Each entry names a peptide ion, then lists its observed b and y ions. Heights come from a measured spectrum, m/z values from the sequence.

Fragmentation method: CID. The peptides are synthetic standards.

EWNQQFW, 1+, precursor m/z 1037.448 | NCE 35
• 316.129 0.013 b2+
• 430.172 0.013 b3+
• 480.224 0.053 y3+
• 558.231 0.092 b4+
• 608.283 0.053 y4+
• 686.289 0.434 b5+
• 722.326 0.132 y5+
• 833.358 1.000 b6+

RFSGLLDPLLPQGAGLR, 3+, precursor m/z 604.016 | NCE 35
• 288.203 0.010 y2+
• 345.224 0.040 y3+
• 349.701 0.450 y7++
• 395.216 0.010 b7++
• 406.243 0.100 y8++
• 416.262 0.020 y4+
• 443.743 0.090 b8++
• 462.785 0.020 y9++
• 473.283 0.090 y5+
• 500.285 0.180 b9++
• 511.311 0.180 y10++
• 556.827 1.000 b10++
• 561.314 0.050 b5+
• 568.825 0.070 y11++
• 625.367 0.020 y12++
• 669.382 0.040 b12++
• 674.398 0.030 b6+
• 681.909 0.030 y13++
• 697.893 0.020 b13++
• 698.394 0.710 y7+
• 710.420 0.040 y14++
• 733.412 0.070 b14++
• 761.922 0.030 b15++
• 789.425 0.110 b7+
• 811.478 0.070 y8+
• 818.464 0.030 b16++
• 827.470 0.020 y16++
• 999.562 0.150 b9+
• 1021.615 0.010 y10+
• 1112.646 0.140 b10+

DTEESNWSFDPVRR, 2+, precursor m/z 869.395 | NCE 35
• 475.167 0.020 b4+
• 527.341 1.000 y4+
• 531.778 0.020 y8++
• 562.199 0.030 b5+
• 632.315 0.160 y10++
• 642.368 0.030 y5+
• 676.242 0.040 b6+
• 696.836 0.140 y11++
• 761.358 0.020 y12++
• 782.339 0.030 b13++
• 789.437 0.030 y6+
• 811.882 0.870 y13++
• 862.321 0.030 b7+
• 949.353 0.040 b8+
• 1062.548 0.030 y8+
• 1096.422 0.060 b9+
• 1176.591 0.020 y9+
• 1211.449 0.140 b10+
• 1563.671 0.050 b13+

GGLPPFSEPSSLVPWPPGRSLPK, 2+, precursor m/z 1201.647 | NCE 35
• 569.308 0.020 b6+
• 656.340 0.020 b7+
• 657.404 0.020 y6+
• 754.457 0.020 y7+
• 785.383 0.070 b8+
• 809.459 0.030 y15++
• 851.510 0.450 y8+
• 873.981 0.020 y16++
• 882.436 0.010 b9+
• 917.497 0.030 y17++
• 969.468 0.010 b10+
• 980.010 0.010 b19++
• 991.031 0.020 y18++
• 1023.526 0.090 b20++
• 1037.589 0.050 y9+
• 1039.557 0.050 y19++
• 1056.500 0.030 b11+
• 1080.068 0.120 b21++
• 1088.083 1.000 y20++
• 1128.594 0.040 b22++
• 1134.642 0.700 y10+
• 1144.625 0.080 y21++
• 1169.584 0.370 b12+
• 1173.136 0.150 y22++
• 1233.710 0.080 y11+
• 1268.652 0.210 b13+
• 1346.794 0.030 y12+
• 1365.705 0.010 b14+
• 1433.826 0.020 y13+
• 1551.784 0.130 b15+
• 1617.911 0.240 y15+
• 1648.837 0.020 b16+
• 1746.954 0.040 y16+
• 1833.986 0.050 y17+

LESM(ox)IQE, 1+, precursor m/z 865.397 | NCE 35
• 276.119 0.060 y2+
• 330.166 0.110 b3+
• 389.203 0.090 y3+
• 477.201 0.410 b4+
• 536.238 0.080 y4+
• 590.285 0.980 b5+
• 623.271 0.460 y5+
• 718.344 1.000 b6+

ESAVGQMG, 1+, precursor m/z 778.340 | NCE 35
• 288.119 0.027 b3+
• 335.138 0.080 y3+
• 387.187 0.093 b4+
• 392.160 0.213 y4+
• 491.228 0.360 y5+
• 562.265 0.213 y6+
• 572.267 0.586 b6+
• 649.297 0.027 y7+
• 703.308 1.000 b7+

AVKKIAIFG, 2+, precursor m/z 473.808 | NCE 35
• 171.113 0.180 b2+
• 223.108 0.780 y2+
• 299.208 0.030 b3+
• 336.192 0.060 y3+
• 362.758 0.030 b7++
• 388.755 0.690 y7++
• 407.229 0.040 y4+
• 427.303 0.150 b4+
• 436.292 0.520 b8++
• 438.289 0.210 y8++
• 520.313 0.020 y5+
• 540.387 0.150 b5+
• 611.424 0.190 b6+
• 648.408 0.310 y6+
• 724.508 1.000 b7+
• 776.503 0.580 y7+

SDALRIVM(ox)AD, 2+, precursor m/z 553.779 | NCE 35
• 203.066 0.040 b2+
• 205.082 0.180 y2+
• 274.103 0.080 b3+
• 352.117 0.490 y3+
• 360.689 0.030 y6++
• 387.187 0.050 b4+
• 417.231 0.010 y7++
• 451.186 0.130 y4+
• 451.742 0.600 b8++
• 452.750 0.100 y8++
• 487.260 1.000 b9++
• 510.263 0.040 y9++
• 543.289 0.110 b5+
• 564.270 0.070 y5+
• 656.373 0.230 b6+
• 720.371 0.170 y6+
• 755.441 0.930 b7+
• 833.455 0.050 y7+
• 902.476 0.680 b8+
• 904.492 0.100 y8+
• 973.514 0.020 b9+

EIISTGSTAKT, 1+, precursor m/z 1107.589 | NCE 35
• 319.198 0.020 y3+
• 356.218 0.031 b3+
• 420.245 0.133 y4+
• 443.250 0.041 b4+
• 507.277 0.153 y5+
• 544.298 0.031 b5+
• 564.299 0.377 y6+
• 601.319 0.122 b6+
• 665.346 0.449 y7+
• 688.351 0.082 b7+
• 752.378 1.000 y8+
• 789.399 0.122 b8+
• 860.436 0.388 b9+
• 865.463 0.582 y9+
• 978.547 0.235 y10+
• 988.531 0.398 b10+

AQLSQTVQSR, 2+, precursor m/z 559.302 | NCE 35
• 175.119 0.020 y1+
• 200.103 0.370 b2+
• 262.151 0.200 y2+
• 313.187 0.250 b3+
• 359.696 0.010 y6++
• 390.210 0.430 y3+
• 400.219 0.150 b4+
• 459.754 0.130 y8++
• 489.278 0.250 y4+
• 523.783 0.060 y9++
• 528.278 0.170 b5+
• 590.326 0.370 y5+
• 629.325 0.100 b6+
• 718.384 0.480 y6+
• 728.394 0.210 b7+
• 805.416 0.870 y7+
• 856.452 0.150 b8+
• 918.500 1.000 y8+
• 943.484 0.050 b9+

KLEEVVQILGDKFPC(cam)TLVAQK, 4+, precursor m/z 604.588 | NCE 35
• 413.737 0.050 b7++
• 445.277 0.030 y4+
• 458.750 0.040 y8++
• 470.279 0.190 b8++
• 492.934 0.090 y13+++
• 526.821 0.350 b9++
• 530.629 0.040 y14+++
• 555.332 0.030 b10++
• 558.361 0.020 y5+
• 573.315 0.030 y15+++
• 586.315 0.030 b15+++
• 596.331 0.030 y10++
• 653.845 0.080 y11++
• 659.409 0.020 y6+
• 676.893 0.010 b12++
• 682.356 1.000 y12++
• 690.715 0.010 b18+++
• 698.408 0.060 b6+
• 738.898 0.230 y13++
• 750.427 0.040 b13++
• 795.440 0.100 y14++
• 826.467 0.080 b7+
• 939.551 0.110 b8+

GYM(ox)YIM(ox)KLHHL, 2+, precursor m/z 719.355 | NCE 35
• 269.161 0.333 y2+
• 368.127 0.167 b3+
• 406.220 0.250 y3+
• 519.304 0.083 y4+
• 609.312 0.333 y9++
• 644.275 0.167 b5+
• 647.399 0.250 y5+
• 653.807 1.000 b10++
• 690.844 0.167 y10++
• 791.310 0.167 b6+
• 794.434 0.333 y6+
• 1032.489 0.333 b8+
• 1070.582 0.083 y8+
• 1169.548 0.667 b9+

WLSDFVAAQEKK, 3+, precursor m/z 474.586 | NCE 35
• 275.208 0.146 y2+
• 300.171 0.218 b2+
• 302.177 0.018 y5++
• 337.695 0.073 y6++
• 387.203 0.073 b3+
• 460.764 0.164 y8++
• 518.277 0.091 y9++
• 532.309 0.036 y4+
• 561.793 1.000 y10++
• 603.346 0.055 y5+
• 618.335 0.582 y11++
• 638.322 0.036 b11++
• 649.298 0.036 b5+
• 674.383 0.073 y6+
• 748.366 0.036 b6+

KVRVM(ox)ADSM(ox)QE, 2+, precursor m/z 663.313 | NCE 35
• 276.119 0.060 y2+
• 384.272 0.020 b3+
• 423.154 0.020 y3+
• 483.340 0.030 b4+
• 510.186 0.130 y4+
• 549.731 0.020 y9++
• 589.786 1.000 b10++
• 599.266 0.310 y10++
• 625.213 0.070 y5+
• 630.376 0.110 b5+
• 696.250 0.050 y6+
• 701.413 0.050 b6+
• 816.440 0.400 b7+
• 843.286 0.040 y7+
• 903.472 0.050 b8+
• 942.354 0.040 y8+
• 1050.507 0.150 b9+
• 1098.455 0.030 y9+
• 1178.566 0.030 b10+
• 1197.524 0.080 y10+